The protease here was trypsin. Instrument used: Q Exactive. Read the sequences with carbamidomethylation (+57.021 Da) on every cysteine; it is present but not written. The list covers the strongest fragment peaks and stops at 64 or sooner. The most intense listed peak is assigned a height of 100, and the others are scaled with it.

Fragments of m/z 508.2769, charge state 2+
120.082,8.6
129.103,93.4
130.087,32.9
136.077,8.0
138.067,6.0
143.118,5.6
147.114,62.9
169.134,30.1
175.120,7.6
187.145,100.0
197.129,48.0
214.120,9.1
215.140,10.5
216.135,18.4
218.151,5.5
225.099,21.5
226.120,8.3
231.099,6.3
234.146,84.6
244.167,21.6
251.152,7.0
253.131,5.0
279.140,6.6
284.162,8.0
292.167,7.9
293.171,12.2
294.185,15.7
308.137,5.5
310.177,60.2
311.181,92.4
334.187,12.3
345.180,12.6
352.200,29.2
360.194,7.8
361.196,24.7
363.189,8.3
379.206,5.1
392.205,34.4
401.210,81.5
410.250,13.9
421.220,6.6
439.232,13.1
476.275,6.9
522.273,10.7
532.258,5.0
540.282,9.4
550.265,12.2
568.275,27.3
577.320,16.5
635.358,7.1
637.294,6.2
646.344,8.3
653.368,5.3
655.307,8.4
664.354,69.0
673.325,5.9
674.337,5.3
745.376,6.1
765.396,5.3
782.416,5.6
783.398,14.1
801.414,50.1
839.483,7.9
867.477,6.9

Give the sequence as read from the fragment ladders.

The precursor has m/z 508.2769 and charge 2+, which gives a neutral mass of 1014.539 Da.

y series from the C-terminal end, starting value H2O + H+ (19.018):
y1 147.114: +128.096 = K
y2 234.146: +87.032 = S
y3 363.189: +129.043 = E
y4 476.275: +113.086 = L/I
y5 577.320: +101.045 = T
y6 664.354: +87.034 = S
y7 801.414: +137.060 = H
The gap from the last y ion to the whole peptide (MH+) is 214.13, which corresponds to a mass that would fit L/I + T

Here is the b series, read from the N-terminus and starting from a proton (1.007):
b2 215.140: +214.133 = a mass that would fit L/I + T
b3 352.200: +137.060 = H
b4 439.232: +87.032 = S
b5 540.282: +101.050 = T
b6 653.368: +113.086 = L/I
Subtract the last b ion from the whole peptide (MH+, less water): 344.17 = an open gap

Partial sequence: [214.133 Da]HSTLESK. Read L as L or I.

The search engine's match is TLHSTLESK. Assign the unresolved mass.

TL accounts for the 214.133 gap (calc. 214.132).
Whole peptide: calculated 1014.535 Da, measured 1014.539.

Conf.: 99%
Fragment assignments:
mz,ion
129.103,y1-H2O
130.087,y1-NH3
147.114,y1
187.145,a2
197.129,b2-H2O
215.140,b2
216.135,y2-H2O
225.099,internal HS
234.146,y2
251.152,internal LH
334.187,b3-H2O
345.180,y3-H2O
352.200,b3
363.189,y3
392.205,y7-H2O++
401.210,y7++
421.220,b4-H2O
439.232,b4
476.275,y4
522.273,b5-H2O
540.282,b5
577.320,y5
635.358,b6-H2O
646.344,y6-H2O
653.368,b6
664.354,y6
783.398,y7-H2O
801.414,y7